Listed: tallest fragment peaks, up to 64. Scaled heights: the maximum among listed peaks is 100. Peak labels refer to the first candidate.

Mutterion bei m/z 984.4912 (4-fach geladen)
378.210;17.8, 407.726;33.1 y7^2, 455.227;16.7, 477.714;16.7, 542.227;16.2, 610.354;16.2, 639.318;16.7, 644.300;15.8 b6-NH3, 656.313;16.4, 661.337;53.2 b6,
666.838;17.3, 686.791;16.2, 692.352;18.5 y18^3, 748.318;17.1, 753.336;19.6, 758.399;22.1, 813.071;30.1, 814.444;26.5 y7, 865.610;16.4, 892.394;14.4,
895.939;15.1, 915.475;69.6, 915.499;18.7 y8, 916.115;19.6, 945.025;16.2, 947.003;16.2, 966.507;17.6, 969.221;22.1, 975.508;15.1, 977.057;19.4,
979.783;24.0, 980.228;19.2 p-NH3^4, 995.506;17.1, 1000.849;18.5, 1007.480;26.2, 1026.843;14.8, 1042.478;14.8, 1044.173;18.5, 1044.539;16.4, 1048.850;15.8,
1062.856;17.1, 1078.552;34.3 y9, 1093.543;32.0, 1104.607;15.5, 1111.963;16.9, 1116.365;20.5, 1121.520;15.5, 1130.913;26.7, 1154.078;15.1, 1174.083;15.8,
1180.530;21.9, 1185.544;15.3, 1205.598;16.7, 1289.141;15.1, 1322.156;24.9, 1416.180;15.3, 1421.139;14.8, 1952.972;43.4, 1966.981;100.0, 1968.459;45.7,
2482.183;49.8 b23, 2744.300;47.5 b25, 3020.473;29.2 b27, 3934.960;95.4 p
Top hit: FTGNQLFEAIATGVYTM[+15.9949]DQHGAIVYIYTPADEVKR
How sure: 60%

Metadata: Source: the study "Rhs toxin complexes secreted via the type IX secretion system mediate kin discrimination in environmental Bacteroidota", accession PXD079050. This sample is of Chryseobacterium nematophagum origin. Proteins were subjected to digestion with trypsin. Spectra were acquired on timsTOF HT.